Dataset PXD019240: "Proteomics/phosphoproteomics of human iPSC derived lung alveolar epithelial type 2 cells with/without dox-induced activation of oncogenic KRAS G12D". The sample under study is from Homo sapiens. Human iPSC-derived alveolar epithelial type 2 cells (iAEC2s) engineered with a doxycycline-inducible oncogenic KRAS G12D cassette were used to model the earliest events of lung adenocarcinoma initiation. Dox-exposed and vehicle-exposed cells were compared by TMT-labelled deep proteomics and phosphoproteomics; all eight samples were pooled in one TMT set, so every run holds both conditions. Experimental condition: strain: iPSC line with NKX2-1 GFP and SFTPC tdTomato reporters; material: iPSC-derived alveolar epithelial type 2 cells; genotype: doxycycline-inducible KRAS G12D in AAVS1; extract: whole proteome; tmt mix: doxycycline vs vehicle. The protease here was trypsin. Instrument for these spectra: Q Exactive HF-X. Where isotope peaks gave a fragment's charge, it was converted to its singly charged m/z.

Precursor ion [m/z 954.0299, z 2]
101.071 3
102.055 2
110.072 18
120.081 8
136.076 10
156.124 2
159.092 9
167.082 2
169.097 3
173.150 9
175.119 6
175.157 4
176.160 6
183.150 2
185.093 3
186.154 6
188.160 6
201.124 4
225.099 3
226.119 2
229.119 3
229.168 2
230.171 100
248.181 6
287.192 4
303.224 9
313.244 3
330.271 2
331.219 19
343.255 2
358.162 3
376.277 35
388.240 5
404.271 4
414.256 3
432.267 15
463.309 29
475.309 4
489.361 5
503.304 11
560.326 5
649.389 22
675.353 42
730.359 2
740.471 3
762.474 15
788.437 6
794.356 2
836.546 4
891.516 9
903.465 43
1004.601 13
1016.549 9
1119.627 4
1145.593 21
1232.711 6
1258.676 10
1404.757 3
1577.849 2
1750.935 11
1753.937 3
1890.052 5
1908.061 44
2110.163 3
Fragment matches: 376.277 y1 | 463.309 y2 | 649.389 y3 | 762.474 y4 | 891.516 y5 | 1004.601 y6 | 1119.627 y7 | 1232.711 y8 | 1404.757 y10 | 331.219 b1 | 432.267 b2 | 503.304 b3 | 560.326 b4 | 675.353 b5 | 788.437 b6 | 903.465 b7 | 1016.549 b8 | 1145.593 b9 | 1258.676 b10 | 414.256 b2-18 | 303.224 a1 | 404.271 a2 | 475.309 a3 | 201.124 DI-28 internal | 229.119 DI internal | 358.162 DIE internal | 102.055 Imm-E | 159.092 Imm-W | 230.171 intact tag
Top hit: (+229.16)-TTAGDIDIELWSK(+229.16)
Conf.: 99%
Calculated mass: 1906.0453 Da; Bond coverage: 12 of 12; Order not shown by the fragments: none